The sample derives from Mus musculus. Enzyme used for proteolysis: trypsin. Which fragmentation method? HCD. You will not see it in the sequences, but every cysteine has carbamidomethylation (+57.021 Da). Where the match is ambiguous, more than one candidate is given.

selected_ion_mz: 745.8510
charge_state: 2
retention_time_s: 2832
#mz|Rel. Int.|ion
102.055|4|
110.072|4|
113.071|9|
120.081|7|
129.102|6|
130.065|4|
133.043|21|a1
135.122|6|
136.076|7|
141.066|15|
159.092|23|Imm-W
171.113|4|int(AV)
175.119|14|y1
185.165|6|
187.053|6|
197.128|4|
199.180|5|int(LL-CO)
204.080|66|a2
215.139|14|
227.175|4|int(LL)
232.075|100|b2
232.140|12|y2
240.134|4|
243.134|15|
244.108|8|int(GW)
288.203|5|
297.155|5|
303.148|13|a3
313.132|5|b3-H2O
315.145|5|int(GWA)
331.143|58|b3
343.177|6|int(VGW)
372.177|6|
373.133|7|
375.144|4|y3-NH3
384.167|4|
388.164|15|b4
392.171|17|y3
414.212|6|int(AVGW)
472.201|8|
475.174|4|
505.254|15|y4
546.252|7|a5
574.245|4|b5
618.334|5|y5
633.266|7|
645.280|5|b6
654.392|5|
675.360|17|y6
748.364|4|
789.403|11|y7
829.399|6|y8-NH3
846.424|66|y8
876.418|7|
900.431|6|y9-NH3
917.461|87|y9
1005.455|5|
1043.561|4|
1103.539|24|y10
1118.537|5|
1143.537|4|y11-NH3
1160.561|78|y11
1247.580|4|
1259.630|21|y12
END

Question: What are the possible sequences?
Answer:
- CAVGWAGNGLLCGR [near certain, 99%]

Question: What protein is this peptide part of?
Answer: Cartilage oligomeric matrix protein (Comp, Q9R0G6), residues 253 to 266; it is shared, with other genes numbering 1.

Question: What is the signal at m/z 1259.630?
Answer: The peak at m/z 1259.630 is assigned to y12, which represents the last 12 residues (VGWAGNGLLCGR), charge 1+.

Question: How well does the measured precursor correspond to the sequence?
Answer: The error is -2.9 ppm, given a calculated m/z of 745.8532.

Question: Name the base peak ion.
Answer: Peak m/z 232.075 -> b2: the first 2 residues (CA), charge 1+.